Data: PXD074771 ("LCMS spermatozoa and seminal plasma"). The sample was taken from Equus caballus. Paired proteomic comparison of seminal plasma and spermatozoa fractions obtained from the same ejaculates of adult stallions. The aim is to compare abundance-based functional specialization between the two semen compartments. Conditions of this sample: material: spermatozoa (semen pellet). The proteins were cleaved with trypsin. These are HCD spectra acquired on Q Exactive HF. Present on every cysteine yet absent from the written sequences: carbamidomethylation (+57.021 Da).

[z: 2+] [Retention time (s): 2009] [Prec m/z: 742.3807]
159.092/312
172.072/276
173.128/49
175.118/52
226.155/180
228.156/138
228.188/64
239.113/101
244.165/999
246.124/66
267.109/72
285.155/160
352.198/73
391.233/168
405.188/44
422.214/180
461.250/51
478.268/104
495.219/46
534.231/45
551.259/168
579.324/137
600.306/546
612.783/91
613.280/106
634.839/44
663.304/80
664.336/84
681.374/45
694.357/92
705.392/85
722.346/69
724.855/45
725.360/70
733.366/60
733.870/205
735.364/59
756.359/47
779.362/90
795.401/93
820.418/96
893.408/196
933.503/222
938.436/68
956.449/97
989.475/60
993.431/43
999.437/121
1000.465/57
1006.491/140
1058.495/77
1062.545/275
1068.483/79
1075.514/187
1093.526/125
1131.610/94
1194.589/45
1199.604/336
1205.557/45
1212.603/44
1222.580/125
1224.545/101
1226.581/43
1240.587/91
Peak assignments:
mz,ion
244.17,y2
391.23,y3
478.27,y4
705.39,y6
820.42,y7
933.50,y8
1062.55,y9
1199.60,y10
600.31,y10++
172.07,b2
285.16,b3
422.21,b4
551.26,b5
664.34,b6
779.36,b7
893.41,b8
1006.49,b9
1093.53,b10
1240.59,b11
226.16,y2-H2O
405.19,b4-NH3
534.23,b5-NH3
989.48,b9-NH3
1075.51,b10-H2O
1222.58,b11-H2O
1212.60,a11
733.87,precursor-NH3++
239.11,HE-CO internal
267.11,HE internal
495.22,HELD internal
Proposed sequence: NGIHELDNISFPK (99%)
Calculated mass: 1482.7467 Da | Precursor mass error: +0.1 ppm | Share of listed intensity explained: 67% | Backbone bonds with an ion: 10 of 12 | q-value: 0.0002 | Organism: Equus caballus | Order not fixed by the main ion series: N1-G2, P12-K13